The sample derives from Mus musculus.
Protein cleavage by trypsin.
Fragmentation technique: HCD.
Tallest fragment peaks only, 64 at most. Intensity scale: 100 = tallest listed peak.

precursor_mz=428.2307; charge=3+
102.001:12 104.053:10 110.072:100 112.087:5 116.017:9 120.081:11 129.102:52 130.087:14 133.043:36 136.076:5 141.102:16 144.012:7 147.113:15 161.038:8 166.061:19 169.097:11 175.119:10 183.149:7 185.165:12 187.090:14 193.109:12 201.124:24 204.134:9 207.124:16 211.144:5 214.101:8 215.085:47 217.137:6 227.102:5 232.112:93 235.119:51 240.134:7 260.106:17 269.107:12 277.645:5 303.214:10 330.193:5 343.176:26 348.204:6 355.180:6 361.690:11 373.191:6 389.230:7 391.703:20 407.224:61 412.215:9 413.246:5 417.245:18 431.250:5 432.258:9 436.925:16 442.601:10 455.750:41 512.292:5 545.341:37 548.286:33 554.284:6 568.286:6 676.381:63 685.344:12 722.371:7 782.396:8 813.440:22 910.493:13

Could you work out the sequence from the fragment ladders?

The precursor at m/z 428.2307, charge 3+, has a neutral mass of 1281.670 Da.

Starting from water plus a proton (19.018), the y series reads from the C-terminus:
y1 147.113: +128.095 = K
y2 303.214: +156.101 = R
y3 432.258: +129.044 = E
y4 545.341: +113.083 = L/I
y5 676.381: +131.040 = M
y6 813.440: +137.059 = H
y7 910.493: +97.053 = P
What is left from the last y ion to MH+: 372.18 = a gap, not read here

b series, N-terminal end first, starting from the mass of a proton (1.007):
b2 260.106: +259.099 = a gap that fits C(+57.02) + V, or M + Q (order open)
b3 373.191: +113.085 = L/I

Together the steps give [gap 259.099]LPHMLERK, with each open stretch written as its mass. Any L could be I.

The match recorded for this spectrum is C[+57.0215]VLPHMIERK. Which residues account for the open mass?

259.099 = C[+57.0215]V (calculated 259.099)
Calculated mass 1281.669 Da; observed 1281.670 Da.

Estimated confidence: 99%
Matched peaks:
104.053 → M immonium
110.072 → H immonium
112.087 → R-NH3 immonium
129.102 → y(1)-H2O
130.087 → y(1)-NH3
133.043 → a(1)
147.113 → y(1)
183.149 → internal-LP-CO
207.124 → internal-PH-CO
211.144 → internal-LP
232.112 → a(2)
235.119 → internal-PH
260.106 → b(2)
269.107 → internal-HM
303.214 → y(2)
348.204 → internal-LPH
355.180 → b(3)-H2O
373.191 → b(3)
407.224 → y(6)^2+
432.258 → y(3)
455.750 → y(7)^2+
512.292 → y(8)^2+
545.341 → y(4)
676.381 → y(5)
813.440 → y(6)
910.493 → y(7)